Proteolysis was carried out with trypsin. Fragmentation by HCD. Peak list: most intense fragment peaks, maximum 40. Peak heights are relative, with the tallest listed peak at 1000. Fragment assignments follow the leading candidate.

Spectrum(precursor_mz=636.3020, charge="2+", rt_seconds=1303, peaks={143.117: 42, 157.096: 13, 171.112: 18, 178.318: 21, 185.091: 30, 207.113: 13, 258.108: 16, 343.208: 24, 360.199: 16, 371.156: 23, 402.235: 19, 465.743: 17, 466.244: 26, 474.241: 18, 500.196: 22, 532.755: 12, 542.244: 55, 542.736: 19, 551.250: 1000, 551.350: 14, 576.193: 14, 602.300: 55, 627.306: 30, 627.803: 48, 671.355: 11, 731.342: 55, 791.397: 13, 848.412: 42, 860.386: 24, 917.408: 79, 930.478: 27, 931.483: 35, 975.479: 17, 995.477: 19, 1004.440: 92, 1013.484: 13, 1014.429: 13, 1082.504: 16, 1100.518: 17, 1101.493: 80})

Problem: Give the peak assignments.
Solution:
| m/z | ion |
|---|---|
| 143.117 | a2 |
| 157.096 | int. PS-CO |
| 171.112 | b2 |
| 185.091 | int. PS |
| 258.108 | int. EGA |
| 360.199 | y4 |
| 371.156 | int. PSGE |
| 474.241 | y5 |
| 500.196 | int. PSGEE |
| 542.244 | y12-H2O^2 |
| 542.736 | y12-NH3^2 |
| 551.250 | y12^2 |
| 602.300 | y7 |
| 731.342 | y8 |
| 860.386 | y9 |
| 917.408 | y10 |
| 1004.440 | y11 |
| 1101.493 | y12 |

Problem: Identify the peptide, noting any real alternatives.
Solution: GLPSGEEGANGAGR 0.99

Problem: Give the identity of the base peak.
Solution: The signal at m/z 551.250 corresponds to y12^2, namely the last 12 residues (PSGEEGANGAGR), charge 2+.

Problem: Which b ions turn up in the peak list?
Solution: b2.

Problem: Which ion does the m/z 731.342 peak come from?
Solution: m/z 731.342 corresponds to y8, i.e. the last 8 residues (EGANGAGR), charge 1+.

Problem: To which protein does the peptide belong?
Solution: BY PROTMAP: gi|472586809|gb|EMS24328.1| 26S proteasome non-atpase regulatory subunit 9 [Rhodosporidium toruloides NP11] gi|647398222|emb|CDR41918.1| RHTO0S06e07800g1_1 [Rhodosporidium toruloides] (FGENESH: predicted gene_3.492, A0A0K3CCA0, Rhodotorula toruloides), residues 112 to 125; it is shared, with other genes numbering 1.